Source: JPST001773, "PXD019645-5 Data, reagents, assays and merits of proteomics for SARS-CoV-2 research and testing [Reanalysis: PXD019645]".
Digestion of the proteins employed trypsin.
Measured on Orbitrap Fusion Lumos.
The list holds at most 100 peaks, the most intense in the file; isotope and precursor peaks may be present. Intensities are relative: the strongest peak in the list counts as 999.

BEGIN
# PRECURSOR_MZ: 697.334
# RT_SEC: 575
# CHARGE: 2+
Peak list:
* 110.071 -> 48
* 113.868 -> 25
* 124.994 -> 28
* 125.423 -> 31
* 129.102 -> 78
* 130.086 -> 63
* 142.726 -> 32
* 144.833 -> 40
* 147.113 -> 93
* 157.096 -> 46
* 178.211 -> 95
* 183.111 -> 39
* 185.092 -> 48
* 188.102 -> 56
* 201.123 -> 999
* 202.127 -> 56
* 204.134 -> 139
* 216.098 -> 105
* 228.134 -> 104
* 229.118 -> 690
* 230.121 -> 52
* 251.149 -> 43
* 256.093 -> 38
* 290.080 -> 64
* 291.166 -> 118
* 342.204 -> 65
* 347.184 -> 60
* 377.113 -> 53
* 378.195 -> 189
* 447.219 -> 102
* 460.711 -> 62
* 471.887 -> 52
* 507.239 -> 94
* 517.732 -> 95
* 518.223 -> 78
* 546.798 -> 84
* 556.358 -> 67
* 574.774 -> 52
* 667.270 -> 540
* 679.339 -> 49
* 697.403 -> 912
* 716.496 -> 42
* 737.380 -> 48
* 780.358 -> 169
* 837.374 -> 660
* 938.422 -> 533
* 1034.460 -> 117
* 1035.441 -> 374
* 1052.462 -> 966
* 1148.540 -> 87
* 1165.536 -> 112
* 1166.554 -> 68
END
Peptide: DLINTGIC[Carbamidomethyl]ESSGK
Conf.: 99%
Modifications: carbamidomethylation on C8
Molecular formula: C56H96N16O23S
Monoisotopic mass: 1392.6555 Da
Intensity explained: 75%
Cleavages seen: 11 of 12
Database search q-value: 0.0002
Measured neutral mass: 1392.653 Da
Stretches of unproven order: D1-L2
Marked peaks: 129.102 -> y1-H2O+, 130.086 -> y1-NH3+, 147.113 -> y1+, 188.102 -> int(NT-CO), 201.123 -> a2+, 202.127 -> a2+ isotope, 204.134 -> y2+, 216.098 -> int(NT), 228.134 -> int(IN), 229.118 -> b2+, 230.121 -> b2+ isotope, 290.080 -> int(C[Carbamidomethyl]E), 291.166 -> y3+, 342.204 -> b3+, 377.113 -> int(C[Carbamidomethyl]ES), 378.195 -> y4+, 460.711 -> y9-H2O++, 507.239 -> y5+, 517.732 -> y10-H2O++, 518.223 -> y10-NH3++, 667.270 -> y6+, 780.358 -> y7+, 837.374 -> y8+, 938.422 -> y9+, 1034.460 -> y10-H2O+, 1035.441 -> y10-NH3+, 1052.462 -> y10+